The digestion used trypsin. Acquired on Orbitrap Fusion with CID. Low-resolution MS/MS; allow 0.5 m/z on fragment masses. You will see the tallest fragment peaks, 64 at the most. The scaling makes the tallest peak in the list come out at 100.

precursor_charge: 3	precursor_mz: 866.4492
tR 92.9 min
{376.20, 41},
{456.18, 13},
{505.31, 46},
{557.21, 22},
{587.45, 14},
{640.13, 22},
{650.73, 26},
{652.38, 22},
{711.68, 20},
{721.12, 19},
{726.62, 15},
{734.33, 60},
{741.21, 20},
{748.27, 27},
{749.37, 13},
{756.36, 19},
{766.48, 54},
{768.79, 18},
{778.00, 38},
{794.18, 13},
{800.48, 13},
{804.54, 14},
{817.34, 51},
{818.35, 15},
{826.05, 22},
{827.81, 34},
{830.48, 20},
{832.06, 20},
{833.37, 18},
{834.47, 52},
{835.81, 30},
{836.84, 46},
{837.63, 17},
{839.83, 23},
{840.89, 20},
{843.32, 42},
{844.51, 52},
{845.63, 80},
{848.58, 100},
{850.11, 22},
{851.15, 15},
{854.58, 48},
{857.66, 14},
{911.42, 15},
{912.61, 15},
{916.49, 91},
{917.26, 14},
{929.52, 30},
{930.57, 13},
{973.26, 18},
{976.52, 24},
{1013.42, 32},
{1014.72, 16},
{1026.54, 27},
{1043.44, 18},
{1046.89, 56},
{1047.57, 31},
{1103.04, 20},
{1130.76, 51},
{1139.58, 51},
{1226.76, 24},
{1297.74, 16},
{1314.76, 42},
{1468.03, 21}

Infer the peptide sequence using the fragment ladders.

Precursor m/z 866.4492, charge 3+, neutral mass 2596.326 Da.

The y ions, taken from the C-terminus, build up from water plus a proton (19.018):
y1 376.20: +357.18 = K(+229.16)
y2 505.31: +129.11 = E
y3 652.38: +147.07 = F
y4 766.48: +114.10 = N
y5 929.52: +163.04 = Y
y6 1043.44: +113.92 = N
y7 1130.76: +87.32 = S
What is left from the last y ion to MH+: 1466.57 = unidentified residues

b fragments, read from the N-terminus, starting with one proton (1.007):
b? 911.42: +910.41 = unidentified residues
b? 1026.54: +115.12 = D
b? 1139.58: +113.04 = L/I
b? 1226.76: +87.18 = S
b? 1297.74: +70.98 = A

Given the precursor mass, the b ion at 1297.74 and the y ion at 1130.76 break bonds that are 169.84 apart: a gap consistent with A + V, or G + L/I

From these steps alone: <gap 910.41>DLSA<gap 169.84>SNYNFEK[TMT6plex]. Leu and Ile weigh the same, so both are written L.

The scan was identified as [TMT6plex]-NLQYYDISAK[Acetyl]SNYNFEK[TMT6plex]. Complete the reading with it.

[TMT6plex]-NLQYY weighs 910.475, for the gap of 910.41.
K[Acetyl] weighs 170.106, for the gap of 169.84.
Its calculated mass is 2596.322 Da, and the precursor gives 2596.326.

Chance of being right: 0.99
Labelled peaks:
m/z 376.20: y1+
m/z 505.31: y2+
m/z 650.73: y8++
m/z 652.38: y3+
m/z 734.33: b10++
m/z 766.48: y4+
m/z 778.00: b11++
m/z 826.05: b12-H2O++
m/z 911.42: b5+
m/z 916.49: b13++
m/z 929.52: y5+
m/z 930.57: y5+ iso1
m/z 1026.54: b6+
m/z 1043.44: y6+
m/z 1046.89: b15++
m/z 1130.76: y7+
m/z 1139.58: b7+
m/z 1226.76: b8+
m/z 1297.74: b9+